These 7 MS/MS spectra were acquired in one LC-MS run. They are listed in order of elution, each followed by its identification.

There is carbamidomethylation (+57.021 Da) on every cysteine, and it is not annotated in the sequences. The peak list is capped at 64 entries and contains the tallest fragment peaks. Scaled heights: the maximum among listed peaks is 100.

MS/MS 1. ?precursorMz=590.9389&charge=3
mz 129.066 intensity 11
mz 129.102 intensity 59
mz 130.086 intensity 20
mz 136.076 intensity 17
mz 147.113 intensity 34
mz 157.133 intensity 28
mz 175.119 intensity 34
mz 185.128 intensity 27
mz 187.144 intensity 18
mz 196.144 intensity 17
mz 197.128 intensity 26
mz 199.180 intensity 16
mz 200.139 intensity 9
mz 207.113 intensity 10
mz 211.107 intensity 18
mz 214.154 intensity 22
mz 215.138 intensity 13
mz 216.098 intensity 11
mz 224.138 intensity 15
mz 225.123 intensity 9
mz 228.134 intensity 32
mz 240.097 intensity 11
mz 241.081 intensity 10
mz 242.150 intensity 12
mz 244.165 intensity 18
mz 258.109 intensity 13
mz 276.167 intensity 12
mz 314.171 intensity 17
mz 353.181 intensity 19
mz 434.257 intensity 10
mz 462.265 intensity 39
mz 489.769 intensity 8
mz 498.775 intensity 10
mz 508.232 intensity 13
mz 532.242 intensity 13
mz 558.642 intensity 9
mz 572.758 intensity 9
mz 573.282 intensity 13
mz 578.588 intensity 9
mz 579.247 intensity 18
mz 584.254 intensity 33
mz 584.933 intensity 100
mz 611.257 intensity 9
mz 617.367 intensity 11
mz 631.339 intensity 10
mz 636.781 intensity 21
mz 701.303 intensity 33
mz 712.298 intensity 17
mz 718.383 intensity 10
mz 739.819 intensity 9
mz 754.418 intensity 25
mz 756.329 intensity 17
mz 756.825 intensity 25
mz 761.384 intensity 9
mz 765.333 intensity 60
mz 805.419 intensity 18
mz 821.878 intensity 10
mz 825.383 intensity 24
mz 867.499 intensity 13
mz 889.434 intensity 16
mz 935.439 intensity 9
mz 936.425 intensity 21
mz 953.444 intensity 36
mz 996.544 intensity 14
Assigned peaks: y1 +R at 175.119 | y2 +T at 276.167 | y4 +SV at 462.265 | y6 +QQ at 718.383 | y7 +S at 805.419 | y10++ +E[+21.9819]GM at 572.758 | y11++ +Q at 636.781 | y12++ +E at 701.303 | y13++ +Q at 765.333 | y14++ +L at 821.878 | b2 +QL at 242.150 | y13-H2O++ at 756.329 | y13-NH3++ at 756.825 | b2-H2O at 224.138 | b2-NH3 at 225.123 | b3-NH3 at 353.181 | a2 at 214.154 | precursor-H2O+++ at 584.933
Assignment: QLQEQEGMSQQSVTR + a sodium ion in place of a proton (+21.982 Da) (site open)
P(correct): 90%
Other possibilities: n/a

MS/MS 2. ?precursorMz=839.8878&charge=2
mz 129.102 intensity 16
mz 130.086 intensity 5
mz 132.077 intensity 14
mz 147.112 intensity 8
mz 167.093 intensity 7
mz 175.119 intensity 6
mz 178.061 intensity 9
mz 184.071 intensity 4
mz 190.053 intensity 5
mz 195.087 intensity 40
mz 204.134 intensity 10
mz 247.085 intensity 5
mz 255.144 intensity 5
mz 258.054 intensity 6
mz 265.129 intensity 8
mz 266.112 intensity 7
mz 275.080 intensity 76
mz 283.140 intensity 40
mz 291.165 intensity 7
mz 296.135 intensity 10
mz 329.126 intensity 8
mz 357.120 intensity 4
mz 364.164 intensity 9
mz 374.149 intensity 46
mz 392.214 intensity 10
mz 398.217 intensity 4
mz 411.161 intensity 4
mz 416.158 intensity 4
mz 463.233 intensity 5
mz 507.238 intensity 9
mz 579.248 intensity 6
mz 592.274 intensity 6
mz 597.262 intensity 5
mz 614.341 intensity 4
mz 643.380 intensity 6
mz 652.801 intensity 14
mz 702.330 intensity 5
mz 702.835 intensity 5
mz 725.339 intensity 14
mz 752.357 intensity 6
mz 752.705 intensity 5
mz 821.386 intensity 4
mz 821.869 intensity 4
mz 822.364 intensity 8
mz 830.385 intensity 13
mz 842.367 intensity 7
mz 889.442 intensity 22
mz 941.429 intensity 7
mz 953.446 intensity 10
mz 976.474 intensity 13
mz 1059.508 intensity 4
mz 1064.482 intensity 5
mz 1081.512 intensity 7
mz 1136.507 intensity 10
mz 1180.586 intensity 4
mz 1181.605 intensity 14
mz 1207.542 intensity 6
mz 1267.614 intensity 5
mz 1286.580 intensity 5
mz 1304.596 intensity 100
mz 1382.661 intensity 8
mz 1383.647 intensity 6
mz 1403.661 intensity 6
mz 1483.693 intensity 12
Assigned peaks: y1 +K at 147.112 | y2 +G at 204.134 | y3 +S at 291.165 | y4 +T at 392.214 | y5 +D at 507.238 | y7 +AF at 725.339 | y10 +QDI at 1081.512 | y11 +V at 1180.586 | y12 +S at 1267.614 | y14 +TD at 1483.693 | b2 +GH at 195.087 | b3 +T at 296.135 | b4 +D at 411.161 | b6 +SV at 597.262 | y1-H2O at 129.102 | y1-NH3 at 130.086 | y10-NH3 at 1064.482 | b6-H2O at 579.248 | a2 at 167.093 | precursor-H2O++ at 830.385
Assignment: GHTDSVQDIAFDTSGK via the M+1 peak
P(correct): 99%
Other possibilities: n/a
Matched intensity: 26%

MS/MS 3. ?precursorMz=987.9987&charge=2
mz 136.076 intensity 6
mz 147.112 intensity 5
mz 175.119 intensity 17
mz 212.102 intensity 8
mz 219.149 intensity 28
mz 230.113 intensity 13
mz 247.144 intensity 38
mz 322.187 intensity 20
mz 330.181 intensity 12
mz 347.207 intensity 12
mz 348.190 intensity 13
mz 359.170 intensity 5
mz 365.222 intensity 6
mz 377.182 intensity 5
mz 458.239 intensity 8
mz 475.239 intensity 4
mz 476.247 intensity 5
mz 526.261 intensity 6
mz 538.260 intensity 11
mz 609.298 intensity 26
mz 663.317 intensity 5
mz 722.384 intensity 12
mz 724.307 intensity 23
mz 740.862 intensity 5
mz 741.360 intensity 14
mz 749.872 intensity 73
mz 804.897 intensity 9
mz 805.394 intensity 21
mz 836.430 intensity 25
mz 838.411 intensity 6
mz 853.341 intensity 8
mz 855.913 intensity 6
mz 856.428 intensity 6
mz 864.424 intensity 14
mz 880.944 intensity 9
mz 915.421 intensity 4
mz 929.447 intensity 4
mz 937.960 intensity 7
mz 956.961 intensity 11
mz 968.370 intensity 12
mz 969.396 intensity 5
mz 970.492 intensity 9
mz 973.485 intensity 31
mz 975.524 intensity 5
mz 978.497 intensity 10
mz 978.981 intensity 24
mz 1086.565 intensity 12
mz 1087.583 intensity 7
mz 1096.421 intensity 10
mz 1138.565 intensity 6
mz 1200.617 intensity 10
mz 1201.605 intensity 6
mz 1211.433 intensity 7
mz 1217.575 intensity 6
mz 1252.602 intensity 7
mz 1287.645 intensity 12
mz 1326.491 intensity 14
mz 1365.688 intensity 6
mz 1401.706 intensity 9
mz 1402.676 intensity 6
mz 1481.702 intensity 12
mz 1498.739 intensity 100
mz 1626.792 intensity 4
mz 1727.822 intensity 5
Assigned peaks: y1 +R at 175.119 | y2 +F at 322.187 | y4 +SE at 538.260 | y5 +A at 609.298 | y6 +I at 722.384 | y7 +N at 836.430 | y8 +H at 973.485 | y9 +L at 1086.565 | y10 +N at 1200.617 | y11 +S at 1287.645 | y13 +PN at 1498.739 | y13++ at 749.872 | y14 +Q at 1626.792 | y15 +T at 1727.822 | y15++ at 864.424 | y16++ +F at 937.960 | b2 +VF at 247.144 | b3 +T at 348.190 | b4 +Q at 476.247 | b10 at 1138.565 | b11 +N at 1252.602 | b12 +I at 1365.688 | y13-NH3 at 1481.702 | y13-H2O++ at 740.862 | y13-NH3++ at 741.360 | y14-H2O++ at 804.897 | y14-NH3++ at 805.394 | y15-NH3++ at 855.913 | y16-NH3++ at 929.447 | b3-H2O at 330.181 | b4-H2O at 458.239 | a2 at 219.149 | precursor-H2O++ at 978.497 | precursor-NH3++ at 978.981 | int. PN at 212.102 | int. TQ at 230.113 | int. FTQ-H2O at 359.170 | int. FTQ at 377.182 | int. PNSNL at 526.261 | int. PNSNLH at 663.317
Assignment: VFTQPNSNLHNIASEFR via the M+1 peak
P(correct): 99%
Other possibilities: n/a
Matched intensity: 77%

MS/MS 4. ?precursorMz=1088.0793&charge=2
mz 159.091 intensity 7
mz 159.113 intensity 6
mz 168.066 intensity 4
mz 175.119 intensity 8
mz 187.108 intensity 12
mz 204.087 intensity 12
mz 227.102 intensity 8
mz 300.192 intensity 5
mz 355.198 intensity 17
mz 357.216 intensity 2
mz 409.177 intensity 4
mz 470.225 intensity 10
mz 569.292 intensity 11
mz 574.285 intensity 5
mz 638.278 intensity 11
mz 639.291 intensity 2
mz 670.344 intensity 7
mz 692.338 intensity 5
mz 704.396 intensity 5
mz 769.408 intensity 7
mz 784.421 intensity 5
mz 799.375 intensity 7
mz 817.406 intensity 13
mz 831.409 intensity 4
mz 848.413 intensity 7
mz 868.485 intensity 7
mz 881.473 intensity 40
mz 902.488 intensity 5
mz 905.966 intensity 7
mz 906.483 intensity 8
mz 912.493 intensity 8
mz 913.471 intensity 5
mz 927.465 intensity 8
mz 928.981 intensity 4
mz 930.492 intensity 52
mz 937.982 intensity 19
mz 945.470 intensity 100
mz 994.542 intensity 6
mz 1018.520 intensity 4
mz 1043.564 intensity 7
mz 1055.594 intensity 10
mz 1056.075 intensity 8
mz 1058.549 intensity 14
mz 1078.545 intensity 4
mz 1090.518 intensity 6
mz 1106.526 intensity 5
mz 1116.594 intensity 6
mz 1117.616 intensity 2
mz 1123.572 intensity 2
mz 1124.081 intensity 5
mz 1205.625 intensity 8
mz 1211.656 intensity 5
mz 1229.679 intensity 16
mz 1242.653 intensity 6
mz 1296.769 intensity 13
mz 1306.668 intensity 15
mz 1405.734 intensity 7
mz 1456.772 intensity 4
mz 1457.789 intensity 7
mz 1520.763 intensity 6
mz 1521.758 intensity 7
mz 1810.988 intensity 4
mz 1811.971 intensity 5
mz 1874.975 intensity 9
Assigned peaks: y3 +M[+15.9949]DK at 409.177 | y5 +TQ at 638.278 | y7 +PI at 848.413 | y8 +P at 945.470 | y9 +L at 1058.549 | y10 +F at 1205.625 | y11 +T at 1306.668 | y12 +V at 1405.734 | y13 +D at 1520.763 | y16 +PEK at 1874.975 | y16++ at 937.982 | b2 +SV at 187.108 | b3 +I at 300.192 | b7 at 769.408 | b8 +V at 868.485 | b10 +TF at 1116.594 | b11 +L at 1229.679 | y5-CH4SO at 574.285 | y7-CH4SO at 784.421 | y8-CH4SO at 881.473 | y8-H2O at 927.465 | y13-CH4SO at 1456.772 | y16-H2O++ at 928.981 | b11-H2O at 1211.656 | a2 at 159.113 | int. PE at 227.102 | int. PEK at 355.198 | int. PEKD at 470.225 | int. PEKDV at 569.292 | int. PEKDVT at 670.344 | y13 13C at 1521.758
Assignment: SVIPEKDVTFLPPITQM[+15.9949]DK via the M+1 peak
P(correct): 99%
Other possibilities: n/a
Matched intensity: 61%

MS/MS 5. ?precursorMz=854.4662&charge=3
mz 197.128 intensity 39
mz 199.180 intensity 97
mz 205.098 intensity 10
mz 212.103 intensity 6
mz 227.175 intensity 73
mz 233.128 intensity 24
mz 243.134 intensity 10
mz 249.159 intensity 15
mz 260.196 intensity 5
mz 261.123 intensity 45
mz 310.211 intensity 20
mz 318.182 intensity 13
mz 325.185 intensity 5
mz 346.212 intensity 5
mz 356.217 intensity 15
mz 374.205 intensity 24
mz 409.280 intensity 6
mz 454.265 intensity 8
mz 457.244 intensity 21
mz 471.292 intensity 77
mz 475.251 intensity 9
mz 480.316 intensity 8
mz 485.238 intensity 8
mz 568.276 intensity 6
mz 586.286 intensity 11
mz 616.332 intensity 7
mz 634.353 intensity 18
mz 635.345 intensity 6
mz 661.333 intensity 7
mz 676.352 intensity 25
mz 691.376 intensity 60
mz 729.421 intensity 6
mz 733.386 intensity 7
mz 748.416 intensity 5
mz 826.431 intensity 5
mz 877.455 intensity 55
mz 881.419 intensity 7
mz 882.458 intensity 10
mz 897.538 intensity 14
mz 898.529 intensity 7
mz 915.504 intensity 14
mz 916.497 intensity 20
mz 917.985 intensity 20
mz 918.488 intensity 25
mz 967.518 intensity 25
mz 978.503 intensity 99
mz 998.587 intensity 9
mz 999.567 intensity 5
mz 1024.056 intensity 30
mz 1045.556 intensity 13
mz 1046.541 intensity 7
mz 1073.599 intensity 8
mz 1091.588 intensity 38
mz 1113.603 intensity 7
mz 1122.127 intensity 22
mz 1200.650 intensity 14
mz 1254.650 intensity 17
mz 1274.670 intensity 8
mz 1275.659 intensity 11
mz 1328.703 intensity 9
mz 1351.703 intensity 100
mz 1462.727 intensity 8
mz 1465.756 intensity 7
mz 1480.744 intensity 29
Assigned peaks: y8 at 897.538 | y9 +T at 998.587 | y10 +D at 1113.603 | y11 +S at 1200.650 | y12 +Q at 1328.703 | y13 +H at 1465.756 | y13++ at 733.386 | y16++ +INA at 882.458 | y17++ +A at 917.985 | y18++ +V at 967.518 | y19++ +I at 1024.056 | y20++ +V at 1073.599 | y21++ +P at 1122.127 | y21+++ at 748.416 | b2 +FG at 205.098 | b3 +I at 318.182 | b18++ at 916.497 | y6-H2O++ at 356.217 | y17++ 13C at 918.488
Assignment: FGIPVIVAINAHQSDTPAELQLVK via the M+1 peak
P(correct): 90%
Other possibilities: n/a
Matched intensity: 20%

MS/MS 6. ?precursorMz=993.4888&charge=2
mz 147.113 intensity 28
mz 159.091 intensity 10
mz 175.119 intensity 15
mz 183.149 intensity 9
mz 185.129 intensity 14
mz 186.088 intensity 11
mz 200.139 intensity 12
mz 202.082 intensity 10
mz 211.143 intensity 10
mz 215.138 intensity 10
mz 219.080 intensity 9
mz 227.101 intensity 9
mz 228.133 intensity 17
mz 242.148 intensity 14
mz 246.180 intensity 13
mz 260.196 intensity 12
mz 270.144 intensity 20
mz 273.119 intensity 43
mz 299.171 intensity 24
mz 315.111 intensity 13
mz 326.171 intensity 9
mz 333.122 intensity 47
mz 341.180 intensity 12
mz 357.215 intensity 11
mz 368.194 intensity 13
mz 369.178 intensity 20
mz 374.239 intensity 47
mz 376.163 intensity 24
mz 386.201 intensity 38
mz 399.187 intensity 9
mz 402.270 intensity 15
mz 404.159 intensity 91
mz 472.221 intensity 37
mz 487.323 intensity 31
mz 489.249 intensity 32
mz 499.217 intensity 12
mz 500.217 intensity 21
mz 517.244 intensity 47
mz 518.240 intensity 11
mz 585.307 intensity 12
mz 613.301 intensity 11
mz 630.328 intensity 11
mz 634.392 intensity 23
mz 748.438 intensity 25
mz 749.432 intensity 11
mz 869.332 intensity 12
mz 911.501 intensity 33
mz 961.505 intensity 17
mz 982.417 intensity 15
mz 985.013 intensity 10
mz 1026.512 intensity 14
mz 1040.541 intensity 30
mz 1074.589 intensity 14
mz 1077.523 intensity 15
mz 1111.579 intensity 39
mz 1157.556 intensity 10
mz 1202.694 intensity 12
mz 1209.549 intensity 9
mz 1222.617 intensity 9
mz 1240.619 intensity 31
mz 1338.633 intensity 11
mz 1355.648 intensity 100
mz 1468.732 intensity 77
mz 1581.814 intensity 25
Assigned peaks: y1 +K at 147.113 | y2 +I at 260.196 | y3 +N at 374.239 | y4 +I at 487.323 | y5 +F at 634.392 | y6 +N at 748.438 | y7 +Y at 911.501 | y8 +E at 1040.541 | y9 +A at 1111.579 | y10 +E at 1240.619 | y11 +D at 1355.648 | y12 +I at 1468.732 | y13 +L at 1581.814 | b2 +MS at 219.080 | b3 +N at 333.122 | b4 +A at 404.159 | b5 +L at 517.244 | b6 +I at 630.328 | y3-NH3 at 357.215 | y10-H2O at 1222.617 | b3-H2O at 315.111 | b5-NH3 at 500.217 | b6-NH3 at 613.301 | a4 at 376.163 | a5 at 489.249 | int. AL at 185.129 | int. NA at 186.088 | int. IN-CO at 200.139 | int. SN at 202.082 | int. IN at 228.133 | int. SNA at 273.119 | int. NAL at 299.171 | int. SNAL at 386.201
Assignment: MSNALIDEAEYNFINIK via the M+1 peak
P(correct): 99%
Other possibilities: n/a
Matched intensity: 71%

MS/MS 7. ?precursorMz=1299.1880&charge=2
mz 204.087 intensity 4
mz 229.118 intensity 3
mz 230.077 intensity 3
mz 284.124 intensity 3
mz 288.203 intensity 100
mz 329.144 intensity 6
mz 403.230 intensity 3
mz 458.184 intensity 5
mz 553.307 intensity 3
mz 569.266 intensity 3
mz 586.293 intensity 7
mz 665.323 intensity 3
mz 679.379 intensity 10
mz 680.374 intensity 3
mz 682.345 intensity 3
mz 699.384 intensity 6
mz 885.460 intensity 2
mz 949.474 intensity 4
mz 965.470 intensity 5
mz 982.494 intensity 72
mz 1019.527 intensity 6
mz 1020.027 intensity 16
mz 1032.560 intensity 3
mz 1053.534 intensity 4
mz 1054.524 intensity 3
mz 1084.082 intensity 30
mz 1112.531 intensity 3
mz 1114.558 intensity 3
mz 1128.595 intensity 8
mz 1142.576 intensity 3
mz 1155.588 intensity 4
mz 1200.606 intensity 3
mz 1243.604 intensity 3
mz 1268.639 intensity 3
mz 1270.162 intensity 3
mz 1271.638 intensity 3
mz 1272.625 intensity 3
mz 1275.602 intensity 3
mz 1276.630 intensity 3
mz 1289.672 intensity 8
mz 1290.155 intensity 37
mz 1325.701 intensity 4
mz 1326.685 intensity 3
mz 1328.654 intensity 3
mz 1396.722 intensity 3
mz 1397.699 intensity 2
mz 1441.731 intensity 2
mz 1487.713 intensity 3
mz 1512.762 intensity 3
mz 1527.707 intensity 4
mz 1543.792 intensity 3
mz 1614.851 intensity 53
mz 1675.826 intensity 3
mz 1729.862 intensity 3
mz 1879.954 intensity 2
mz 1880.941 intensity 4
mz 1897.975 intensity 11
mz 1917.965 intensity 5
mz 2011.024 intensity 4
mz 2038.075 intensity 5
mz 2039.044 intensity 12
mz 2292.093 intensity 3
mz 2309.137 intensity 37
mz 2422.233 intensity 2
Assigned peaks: y2 +LR at 288.203 | y3 +D at 403.230 | y5 +YL at 679.379 | y9 at 1155.588 | y11 +GL at 1325.701 | y12 +A at 1396.722 | y13 +F at 1543.792 | y14 +A at 1614.851 | y15 +D at 1729.862 | y17 +PA at 1897.975 | y17++ at 949.474 | y18 +L at 2011.024 | y19++ +R at 1084.082 | b5 at 586.293 | b6 +L at 699.384 | b9 +PAD at 982.494 | b10 +A at 1053.534 | b11 +F at 1200.606 | b12 +A at 1271.638 | b13 +G at 1328.654 | b14 +L at 1441.731 | b15 +A at 1512.762 | b16 +Y at 1675.826 | b18 +LE at 1917.965 | b21 +YLD at 2309.137 | b22 +L at 2422.233 | y17-H2O at 1879.954 | y17-NH3 at 1880.941 | b5-NH3 at 569.266 | b6-NH3 at 682.345 | b9-NH3 at 965.470 | b21-NH3 at 2292.093 | precursor-H2O++ at 1289.672 | precursor-NH3++ at 1290.155 | int. ID at 229.118 | int. PAD at 284.124
Assignment: NSIDRLPADAFAGLAYLEYLDLR via the M+1 peak
P(correct): 90%
Other possibilities: n/a
Matched intensity: 79%

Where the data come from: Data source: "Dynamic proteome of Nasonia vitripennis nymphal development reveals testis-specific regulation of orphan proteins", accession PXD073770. The sample was taken from Nasonia vitripennis. Protein digestion was performed with trypsin. The instrument in this experiment was Q Exactive HF.